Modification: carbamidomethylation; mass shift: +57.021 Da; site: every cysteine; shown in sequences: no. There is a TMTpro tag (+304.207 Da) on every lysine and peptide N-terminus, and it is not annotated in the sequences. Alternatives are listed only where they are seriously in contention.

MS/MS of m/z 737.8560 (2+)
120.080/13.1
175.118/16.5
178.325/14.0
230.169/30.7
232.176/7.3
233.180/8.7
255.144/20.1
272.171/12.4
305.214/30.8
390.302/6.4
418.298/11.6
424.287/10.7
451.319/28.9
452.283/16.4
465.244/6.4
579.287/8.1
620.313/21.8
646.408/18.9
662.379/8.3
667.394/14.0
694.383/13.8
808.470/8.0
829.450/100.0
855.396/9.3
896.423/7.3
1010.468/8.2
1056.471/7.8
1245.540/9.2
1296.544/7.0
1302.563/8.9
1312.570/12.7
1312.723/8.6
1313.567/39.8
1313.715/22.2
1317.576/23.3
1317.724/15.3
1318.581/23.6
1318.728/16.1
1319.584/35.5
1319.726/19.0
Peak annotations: 175.118 [y1 +R], 272.171 [y2 +P], 620.313 [y5 +SNF], 896.423 [y7 +FE], 1010.468 [y8 +N], 465.244 [b1 +C], 579.287 [b2 +N], 855.396 [b4 +FE], 1056.471 [b6 +SN], 255.144 [y2-NH3], 120.080 [imm. F], 305.214 [cleaved tag]
Putative IDs: {"CNFESNFPR": 0.99}
Mods: only the fixed ones
Molecular formula: C58[13C]7H96N16[15N]2O19S
Monoisotopic mass: 1473.6995 Da
Precursor error: -1.4 ppm
Matched intensity: 23%
Observed mass: 1473.697 Da

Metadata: Sample species: Homo sapiens. The study tests whether the multi-kinase inhibitor Regorafenib acts through DHODH inhibition in neuroblastoma. Proteomes of SK-N-BE(2)C cells treated with Regorafenib or DMSO were compared with DHODH shRNA knockdown and LacZ control cells, three biological replicates each. All samples were multiplexed in one TMTpro 18-plex set and fractionated. Recorded for this sample: strain: SK-N-BE(2)C; material: cells; medium: DMEM with 10% fetal bovine serum; mixed conditions: Regorafenib vs DMSO vehicle, DHODH shRNA knockdown vs LacZ control; fraction: fraction 7. Digested with trypsin. Instrument and fragmentation method: Orbitrap Fusion Lumos, HCD.